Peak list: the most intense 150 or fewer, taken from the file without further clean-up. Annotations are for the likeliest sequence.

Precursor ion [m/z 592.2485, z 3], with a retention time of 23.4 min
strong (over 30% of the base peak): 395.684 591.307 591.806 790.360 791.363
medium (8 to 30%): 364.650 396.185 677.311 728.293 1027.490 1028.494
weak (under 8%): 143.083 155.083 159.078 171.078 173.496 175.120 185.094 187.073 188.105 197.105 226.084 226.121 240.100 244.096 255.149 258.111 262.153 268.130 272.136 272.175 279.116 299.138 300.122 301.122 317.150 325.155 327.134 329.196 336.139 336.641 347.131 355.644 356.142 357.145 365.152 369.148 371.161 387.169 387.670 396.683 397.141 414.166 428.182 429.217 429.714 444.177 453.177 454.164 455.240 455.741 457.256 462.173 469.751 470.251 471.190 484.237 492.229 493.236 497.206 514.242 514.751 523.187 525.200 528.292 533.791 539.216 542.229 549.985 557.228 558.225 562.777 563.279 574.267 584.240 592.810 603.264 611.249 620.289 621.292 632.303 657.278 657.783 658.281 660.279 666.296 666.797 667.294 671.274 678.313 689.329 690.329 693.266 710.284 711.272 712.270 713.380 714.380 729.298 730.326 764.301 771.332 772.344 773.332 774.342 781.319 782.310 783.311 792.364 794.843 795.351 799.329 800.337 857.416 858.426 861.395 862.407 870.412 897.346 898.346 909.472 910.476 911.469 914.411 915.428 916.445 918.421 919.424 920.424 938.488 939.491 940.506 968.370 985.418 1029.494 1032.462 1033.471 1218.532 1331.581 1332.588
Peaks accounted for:
175.12 y1
492.23 y4
620.29 y5
677.31 y6
790.36 y7
395.68 y7²⁺
861.40 y8
918.42 y9
1032.46 y10
1218.53 y12
1331.58 y13
666.30 y13²⁺
794.84 y16²⁺
187.07 b2
300.12 b3
444.18 b5
557.23 b6
603.26 y5-NH3
660.28 y6-NH3
773.33 y7-NH3
387.17 y7-NH3²⁺
657.78 y13-NH3²⁺
539.22 b6-H2O
968.37 b11-NH3
159.08 a2
143.08 internal P(ox)G-CO
171.08 internal P(ox)G
185.09 internal AP(ox)
226.08 internal EN-H2O
240.10 internal P(ox)GS-H2O
244.10 internal EN
258.11 internal P(ox)GS
299.14 internal P(ox)GQ
371.16 internal P(ox)GSP(ox)
414.17 internal P(ox)GEN
428.18 internal P(ox)GSP(ox)G
471.19 internal P(ox)GENG
542.23 internal P(ox)GENGA
387.67 y7-NH3²⁺ 13C
396.19 y7²⁺ 13C
396.68 y7²⁺ 13C2
493.24 y4 13C
621.29 y5 13C
658.28 y13-NH3²⁺ 13C
666.80 y13²⁺ 13C
667.29 y13²⁺ 13C2
678.31 y6 13C
774.34 y7-NH3 13C
791.36 y7 13C
792.36 y7 13C2
795.35 y16²⁺ 13C
919.42 y9 13C
920.42 y9 13C2
1033.47 y10 13C
1332.59 y13 13C
Candidates, best first:
1) GEP(ox)GSP(ox)GENGAP(ox)GQM(ox)GP(ox)R (confidence 75%)
Measured neutral mass: 1773.724 Da

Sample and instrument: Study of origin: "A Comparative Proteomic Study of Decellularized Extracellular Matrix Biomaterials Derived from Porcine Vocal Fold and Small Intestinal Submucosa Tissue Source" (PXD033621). The sample material stems from Sus scrofa. Protein digestion was performed with trypsin. Spectra were acquired on Orbitrap Fusion.